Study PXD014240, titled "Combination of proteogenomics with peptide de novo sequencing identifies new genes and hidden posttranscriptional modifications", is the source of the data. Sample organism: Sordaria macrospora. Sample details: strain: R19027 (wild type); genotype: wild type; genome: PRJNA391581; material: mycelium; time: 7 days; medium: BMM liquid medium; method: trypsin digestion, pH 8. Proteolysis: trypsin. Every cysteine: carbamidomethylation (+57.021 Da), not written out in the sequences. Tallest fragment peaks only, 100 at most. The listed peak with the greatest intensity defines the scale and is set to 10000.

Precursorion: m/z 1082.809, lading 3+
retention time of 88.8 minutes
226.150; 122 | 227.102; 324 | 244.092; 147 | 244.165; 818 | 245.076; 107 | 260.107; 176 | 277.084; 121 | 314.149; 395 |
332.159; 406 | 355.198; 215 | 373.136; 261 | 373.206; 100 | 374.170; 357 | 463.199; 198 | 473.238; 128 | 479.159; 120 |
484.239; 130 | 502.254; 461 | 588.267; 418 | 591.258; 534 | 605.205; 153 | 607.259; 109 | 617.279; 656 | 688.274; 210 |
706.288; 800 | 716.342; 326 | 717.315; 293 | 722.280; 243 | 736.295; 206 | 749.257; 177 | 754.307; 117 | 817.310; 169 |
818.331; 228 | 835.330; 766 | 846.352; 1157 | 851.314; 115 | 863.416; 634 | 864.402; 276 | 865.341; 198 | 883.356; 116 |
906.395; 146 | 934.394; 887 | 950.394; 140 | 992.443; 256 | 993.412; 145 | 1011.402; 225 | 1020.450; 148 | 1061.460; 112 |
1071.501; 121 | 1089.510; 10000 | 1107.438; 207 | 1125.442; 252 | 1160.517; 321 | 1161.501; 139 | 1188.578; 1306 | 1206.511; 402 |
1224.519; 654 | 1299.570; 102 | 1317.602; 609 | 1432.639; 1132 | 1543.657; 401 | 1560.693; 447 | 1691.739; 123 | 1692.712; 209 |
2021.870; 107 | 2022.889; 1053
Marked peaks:
mz,ion
244.165,y2
373.206,y3
502.254,y4
617.279,y5
716.342,y6
863.416,y7
992.443,y8
1089.510,y9
1188.578,y10
1317.602,y11
1432.639,y12
1560.693,y13
1691.739,y14
2022.889,y17
277.084,b2
754.307,b7
883.356,b8
1011.402,b10
1125.442,b12
1224.519,b13
355.198,y3-18
484.239,y4-18
1071.501,y9-18
1543.657,y13-17
479.159,b4-18
736.295,b7-18
865.341,b8-18
993.412,b10-18
1107.438,b12-18
1160.517,b13-64
1206.511,b13-18
227.102,internal PE
244.092,internal QD
245.076,internal DE
260.107,internal MQ
314.149,internal PSF-18
332.159,internal PSF
373.136,internal QDE
374.170,internal PEF
463.199,internal PSFM
473.238,internal VPEF
588.267,internal PEFVD
591.258,internal PSFMQ
706.288,internal PSFMQD
Shortlist:
1. EM[+15.9949]YGSGLEGAGGVPSFMQDEVPEFVDEEPK, probability 99%
Formula: C141H208N32O52S2; Calculated monoisotopic mass: 3245.4057 Da; Share of listed intensity explained: 81%; Backbone bonds with an ion: 19 of 29; Source protein: Charged multivesicular body protein 5 (SMACR_06088, A0A8S8ZT05); Position in protein: 182-211; Protein's organism: Sordaria macrospora